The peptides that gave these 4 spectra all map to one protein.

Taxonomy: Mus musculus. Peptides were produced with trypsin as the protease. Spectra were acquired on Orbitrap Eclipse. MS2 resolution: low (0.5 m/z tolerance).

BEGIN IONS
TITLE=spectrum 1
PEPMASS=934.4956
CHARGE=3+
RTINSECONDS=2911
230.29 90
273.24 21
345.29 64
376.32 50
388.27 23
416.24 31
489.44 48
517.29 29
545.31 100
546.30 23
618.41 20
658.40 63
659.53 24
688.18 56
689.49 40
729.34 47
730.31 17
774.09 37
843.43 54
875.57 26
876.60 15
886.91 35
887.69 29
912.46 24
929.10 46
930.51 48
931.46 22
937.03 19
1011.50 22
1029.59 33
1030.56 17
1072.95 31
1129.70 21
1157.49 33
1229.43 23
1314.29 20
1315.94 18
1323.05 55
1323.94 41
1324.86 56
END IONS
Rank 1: [TMT6plex]-DAELANSVPEGDRETLWAELK[TMT6plex]
Est. probability: 0.99
Next best: nothing close
Explained peaks: b(3)²⁺ = 273.24, b(1) or y(4)²⁺ = 345.29, y(1) = 376.32, a(2) = 388.27, b(2) = 416.24, y(2) = 489.44, a(3) = 517.29, b(3) = 545.31, b(3) 13C = 546.30, y(3) = 618.41, b(4) = 658.40, b(4) 13C = 659.53, y(9)²⁺ = 688.18, y(4) = 689.49, b(5) = 729.34, b(5) 13C = 730.31, y(11)²⁺ = 774.09, b(6) = 843.43, y(5) = 875.57, y(5) 13C = 876.60, y(13)²⁺ = 886.91, b(7)-H2O = 912.46, b(7) = 930.51, b(7) 13C = 931.46, b(8)-H2O = 1011.50, b(8) = 1029.59, b(8) 13C = 1030.56, y(17)²⁺ = 1072.95, b(19)²⁺ = 1157.49, y(20)²⁺ = 1229.43

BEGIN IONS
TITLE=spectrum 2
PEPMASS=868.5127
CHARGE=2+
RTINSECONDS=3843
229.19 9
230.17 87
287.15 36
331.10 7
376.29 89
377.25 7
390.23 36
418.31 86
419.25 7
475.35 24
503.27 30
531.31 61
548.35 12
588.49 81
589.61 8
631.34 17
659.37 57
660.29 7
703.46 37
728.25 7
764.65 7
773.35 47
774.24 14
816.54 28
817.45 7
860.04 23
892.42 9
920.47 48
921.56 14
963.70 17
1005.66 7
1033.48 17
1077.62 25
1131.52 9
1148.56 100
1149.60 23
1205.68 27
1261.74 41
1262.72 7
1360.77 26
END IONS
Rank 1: [TMT6plex]-GMLQNFLDLVK[TMT6plex]
Est. probability: 0.99
Next best: nothing close
Explained peaks: b(1) = 287.15, y(1) = 376.29, y(1) 13C = 377.25, a(2) = 390.23, b(2) = 418.31, b(2) 13C = 419.25, y(2) = 475.35, a(3) = 503.27, b(3) = 531.31, y(3) = 588.49, y(3) 13C = 589.61, a(4) = 631.34, b(4) = 659.37, b(4) 13C = 660.29, y(4) = 703.46, b(5) = 773.35, b(5) 13C = 774.24, y(5) = 816.54, y(5) 13C = 817.45, a(6) = 892.42, b(6) = 920.47, b(6) 13C = 921.56, y(6) = 963.70, a(7) = 1005.66, b(7) = 1033.48, y(7) = 1077.62, b(8)-NH3 = 1131.52, b(8) = 1148.56, b(8) 13C = 1149.60, y(8) = 1205.68, b(9) = 1261.74, b(9) 13C = 1262.72, b(10) = 1360.77

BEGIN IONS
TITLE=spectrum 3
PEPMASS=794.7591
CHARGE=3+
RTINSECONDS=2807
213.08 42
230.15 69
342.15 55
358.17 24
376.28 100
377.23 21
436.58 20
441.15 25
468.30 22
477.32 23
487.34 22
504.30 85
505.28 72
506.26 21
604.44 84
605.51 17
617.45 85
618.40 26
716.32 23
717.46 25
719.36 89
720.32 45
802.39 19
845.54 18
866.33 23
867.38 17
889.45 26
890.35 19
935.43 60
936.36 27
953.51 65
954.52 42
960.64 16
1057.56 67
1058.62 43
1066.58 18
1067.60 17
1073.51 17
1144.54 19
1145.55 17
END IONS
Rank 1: [TMT6plex]-QFVDM[Oxidation]SLATSPDEVLQK[TMT6plex]
Est. probability: 0.99
Next best: nothing close
Explained peaks: b(1) = 358.17, y(1) = 376.28, y(1) 13C = 377.23, a(2) = 477.32, b(2)-H2O or y(2)-NH3 = 487.34, y(2) = 504.30, b(3) = 604.44, b(3) 13C = 605.51, y(3) = 617.45, y(3) 13C = 618.40, y(4) = 716.32, b(4) = 719.36, b(4) 13C = 720.32, y(5) = 845.54, b(5) = 866.33, b(5) 13C = 867.38, b(6)-H2O = 935.43, b(6) = 953.51, b(6) 13C = 954.52, y(6) = 960.64, y(7) = 1057.56, y(7) 13C = 1058.62, b(7) = 1066.58, y(8) = 1144.54, y(8) 13C = 1145.55

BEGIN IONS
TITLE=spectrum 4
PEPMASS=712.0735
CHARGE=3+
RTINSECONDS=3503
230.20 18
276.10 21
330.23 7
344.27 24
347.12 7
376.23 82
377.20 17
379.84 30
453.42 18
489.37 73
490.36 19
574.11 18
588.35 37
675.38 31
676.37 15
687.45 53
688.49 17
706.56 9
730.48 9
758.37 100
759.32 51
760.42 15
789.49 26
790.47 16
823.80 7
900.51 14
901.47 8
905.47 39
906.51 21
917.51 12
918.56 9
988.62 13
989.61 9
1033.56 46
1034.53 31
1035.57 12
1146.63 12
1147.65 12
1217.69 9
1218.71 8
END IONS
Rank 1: [TMT6plex]-TQEVAFQLAQNWIK[TMT6plex]
Est. probability: 0.99
Next best: nothing close
Explained peaks: b(2)²⁺ = 230.20, b(4)²⁺ = 344.27, y(1) = 376.23, y(1) 13C = 377.20, b(5)²⁺ = 379.84, b(6)²⁺ = 453.42, y(2) = 489.37, y(2) 13C = 490.36, b(8)²⁺ = 574.11, b(3) = 588.35, y(3) = 675.38, y(3) 13C = 676.37, b(4) = 687.45, b(4) 13C = 688.49, b(11)²⁺ or a(5) = 730.48, b(5) = 758.37, b(5) 13C = 759.32, y(4) = 789.49, y(4) 13C = 790.47, b(12)²⁺ = 823.80, y(5)-NH3 = 900.51, y(5)-NH3 13C = 901.47, b(6) = 905.47, b(6) 13C = 906.51, y(5) = 917.51, y(6) = 988.62, y(6) 13C = 989.61, b(7) = 1033.56, b(7) 13C = 1034.53, b(8) = 1146.63, b(9) = 1217.69, b(9) 13C = 1218.71

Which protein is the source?
Trehalase (Treh, Q9JLT2).

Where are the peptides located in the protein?
QFVDMSLATSPDEVLQK (50-66), GMLQNFLDLVK (192-202), DAELANSVPEGDRETLWAELK (290-310), TQEVAFQLAQNWIK (484-497).

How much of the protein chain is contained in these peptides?
In residues: 63 of 576, or 11%.